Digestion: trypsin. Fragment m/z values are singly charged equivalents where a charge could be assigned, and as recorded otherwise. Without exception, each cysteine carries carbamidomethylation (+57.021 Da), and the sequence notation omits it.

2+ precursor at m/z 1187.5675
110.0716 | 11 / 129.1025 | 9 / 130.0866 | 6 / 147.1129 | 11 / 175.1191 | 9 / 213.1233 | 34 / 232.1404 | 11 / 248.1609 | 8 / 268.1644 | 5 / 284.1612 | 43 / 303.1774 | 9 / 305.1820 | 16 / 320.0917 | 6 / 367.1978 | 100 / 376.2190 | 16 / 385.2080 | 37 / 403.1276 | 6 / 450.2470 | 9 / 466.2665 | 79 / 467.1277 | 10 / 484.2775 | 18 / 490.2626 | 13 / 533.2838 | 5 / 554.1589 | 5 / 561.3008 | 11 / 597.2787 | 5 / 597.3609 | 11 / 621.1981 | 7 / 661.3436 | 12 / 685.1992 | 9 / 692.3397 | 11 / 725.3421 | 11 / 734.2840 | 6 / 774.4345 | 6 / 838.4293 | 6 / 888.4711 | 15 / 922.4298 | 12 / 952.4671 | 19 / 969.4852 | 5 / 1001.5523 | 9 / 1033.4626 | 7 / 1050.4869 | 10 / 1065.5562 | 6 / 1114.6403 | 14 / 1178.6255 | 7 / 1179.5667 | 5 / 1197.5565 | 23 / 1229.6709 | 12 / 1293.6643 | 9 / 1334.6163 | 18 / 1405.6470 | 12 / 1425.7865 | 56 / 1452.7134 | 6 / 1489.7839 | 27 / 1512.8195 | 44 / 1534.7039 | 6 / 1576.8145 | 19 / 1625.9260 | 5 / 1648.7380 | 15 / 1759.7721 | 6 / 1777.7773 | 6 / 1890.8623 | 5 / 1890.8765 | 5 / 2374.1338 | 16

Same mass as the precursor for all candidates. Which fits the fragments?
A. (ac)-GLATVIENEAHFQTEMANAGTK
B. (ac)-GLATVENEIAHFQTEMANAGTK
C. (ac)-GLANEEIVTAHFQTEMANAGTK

Chosen: A ((ac)-GLATVIENEAHFQTEMANAGTK). Number of matched b and y ions: 23 for A, 19 for B and 16 for C.

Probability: 0.99
Assigned peaks:
m/z 367.1978: b4-H2O
m/z 466.2665: b5-H2O
m/z 284.1612: b3
m/z 385.2080: b4
m/z 213.1233: b2
m/z 1197.5565: y11
m/z 952.4671: b9-NH3
m/z 1334.6163: y12
m/z 484.2775: b5
m/z 376.2190: y4
m/z 305.1820: y3
m/z 2374.1338: p
m/z 1648.7380: y15
m/z 490.2626: y5
m/z 922.4298: y9
m/z 1405.6470: y13
m/z 147.1129: y1
m/z 692.3397: y7
m/z 597.3609: b6
m/z 561.3008: y6
m/z 110.0716: imm(H)
m/z 1050.4869: y10
m/z 129.1025: y1-H2O
m/z 248.1609: y2
m/z 1033.4626: y10-NH3
m/z 1759.7721: y16-H2O
m/z 1777.7773: y16
m/z 1534.7039: y14
m/z 130.0866: y1-NH3
m/z 1452.7134: b13
m/z 1890.8623: y17
m/z 969.4852: b9